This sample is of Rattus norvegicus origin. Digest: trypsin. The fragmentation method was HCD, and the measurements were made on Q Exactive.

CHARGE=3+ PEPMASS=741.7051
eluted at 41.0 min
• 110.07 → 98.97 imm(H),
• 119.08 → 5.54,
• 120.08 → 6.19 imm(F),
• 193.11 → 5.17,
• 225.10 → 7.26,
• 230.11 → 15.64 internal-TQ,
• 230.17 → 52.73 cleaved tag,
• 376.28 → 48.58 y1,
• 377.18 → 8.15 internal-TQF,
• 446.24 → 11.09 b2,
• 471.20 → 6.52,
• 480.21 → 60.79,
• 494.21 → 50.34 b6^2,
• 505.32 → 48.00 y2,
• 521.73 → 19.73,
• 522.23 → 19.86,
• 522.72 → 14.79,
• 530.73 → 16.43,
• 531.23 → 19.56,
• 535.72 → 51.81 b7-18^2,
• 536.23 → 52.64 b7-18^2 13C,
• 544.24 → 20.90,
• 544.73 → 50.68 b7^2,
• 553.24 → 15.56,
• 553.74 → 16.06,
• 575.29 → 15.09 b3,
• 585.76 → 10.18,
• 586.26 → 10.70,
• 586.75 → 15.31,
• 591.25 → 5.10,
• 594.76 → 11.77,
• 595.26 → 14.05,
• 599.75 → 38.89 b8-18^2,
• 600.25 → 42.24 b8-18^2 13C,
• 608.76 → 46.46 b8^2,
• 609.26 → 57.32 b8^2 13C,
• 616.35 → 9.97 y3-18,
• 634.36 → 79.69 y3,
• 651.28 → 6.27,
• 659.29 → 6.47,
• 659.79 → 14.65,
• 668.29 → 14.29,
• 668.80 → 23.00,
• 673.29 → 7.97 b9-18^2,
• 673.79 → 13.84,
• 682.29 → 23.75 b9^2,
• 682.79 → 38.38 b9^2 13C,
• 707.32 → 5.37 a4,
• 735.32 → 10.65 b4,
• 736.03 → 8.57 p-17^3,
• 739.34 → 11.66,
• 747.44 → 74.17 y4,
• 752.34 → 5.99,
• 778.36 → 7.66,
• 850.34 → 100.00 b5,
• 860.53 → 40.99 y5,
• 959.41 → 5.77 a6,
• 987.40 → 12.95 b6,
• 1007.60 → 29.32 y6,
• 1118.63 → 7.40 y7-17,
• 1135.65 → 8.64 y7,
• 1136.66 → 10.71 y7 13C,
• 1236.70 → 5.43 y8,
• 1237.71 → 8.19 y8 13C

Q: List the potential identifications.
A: (tmt)-SEEC(cam)DHTQFLIEEK(tmt), 99%

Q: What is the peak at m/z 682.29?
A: It is b9^2 at m/z 682.29: the first 9 residues (SEECDHTQF), charge 2+.

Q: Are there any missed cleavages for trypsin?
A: Missed sites: 0.

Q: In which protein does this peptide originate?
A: Guanylate cyclase soluble subunit beta-1 (Gucy1b1, P20595), residues 171 to 184.

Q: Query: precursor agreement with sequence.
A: Theoretical m/z 741.7050; mass error +0.2 ppm.